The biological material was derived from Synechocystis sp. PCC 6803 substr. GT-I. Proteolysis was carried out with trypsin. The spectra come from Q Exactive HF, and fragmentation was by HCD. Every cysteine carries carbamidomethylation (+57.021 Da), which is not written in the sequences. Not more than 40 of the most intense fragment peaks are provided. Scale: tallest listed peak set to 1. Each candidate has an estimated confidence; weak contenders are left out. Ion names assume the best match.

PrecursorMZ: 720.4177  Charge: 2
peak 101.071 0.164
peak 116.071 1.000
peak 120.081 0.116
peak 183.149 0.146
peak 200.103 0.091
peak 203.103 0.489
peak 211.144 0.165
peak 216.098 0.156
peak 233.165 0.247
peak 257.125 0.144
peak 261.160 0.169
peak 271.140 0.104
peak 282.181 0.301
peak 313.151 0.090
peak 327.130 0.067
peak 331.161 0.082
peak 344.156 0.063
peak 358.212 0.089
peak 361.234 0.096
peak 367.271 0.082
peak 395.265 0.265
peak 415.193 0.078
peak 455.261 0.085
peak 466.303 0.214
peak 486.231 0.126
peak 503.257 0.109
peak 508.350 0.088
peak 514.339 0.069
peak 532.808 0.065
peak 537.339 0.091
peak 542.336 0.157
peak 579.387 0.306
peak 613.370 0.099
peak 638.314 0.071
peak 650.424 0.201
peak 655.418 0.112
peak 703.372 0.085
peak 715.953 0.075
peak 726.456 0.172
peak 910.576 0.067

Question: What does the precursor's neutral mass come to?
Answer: With 1.00728 as the proton mass, (m/z − 1.00728) × 2 = 1438.821 Da.

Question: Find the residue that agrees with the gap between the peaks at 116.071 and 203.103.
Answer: Difference 87.032, in line with serine (S) (residue mass 87.032).

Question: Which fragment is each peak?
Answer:
y(1) +P: 116.071
y(2) +S: 203.103
y(3) +Q: 331.161
b(2) +LF: 261.160
b(3) +P: 358.212
b(5) +LA: 542.336
b(6) +I: 655.418
b(7) +A: 726.456
b(9) +LA: 910.576
y(3)-18: 313.151
a(2): 233.165
a(5): 514.339
internal-PL-28: 183.149
internal-AQ: 200.103
internal-PL: 211.144
internal-QS: 216.098
internal-QQ: 257.125
internal-AAQ: 271.140
internal-PLA: 282.181
internal-QQS: 344.156
internal-PLAI: 395.265
internal-AQQS: 415.193
internal-PLAIA: 466.303
internal-PLAIAL: 579.387
immonium Q: 101.071
immonium F: 120.081

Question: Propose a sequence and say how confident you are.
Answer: LFPLAIALAAQQSP
How sure: confident

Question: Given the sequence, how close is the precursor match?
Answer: Referenced to the computed m/z of 720.4165, the error is +1.7 ppm.

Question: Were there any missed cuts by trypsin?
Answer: Zero.

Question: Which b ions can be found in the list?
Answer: b2, b3, b5, b6, b7 and b9.

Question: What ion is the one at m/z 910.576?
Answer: Peak at m/z 910.576, assigned b(9): the first 9 residues (LFPLAIALA), charge 1+.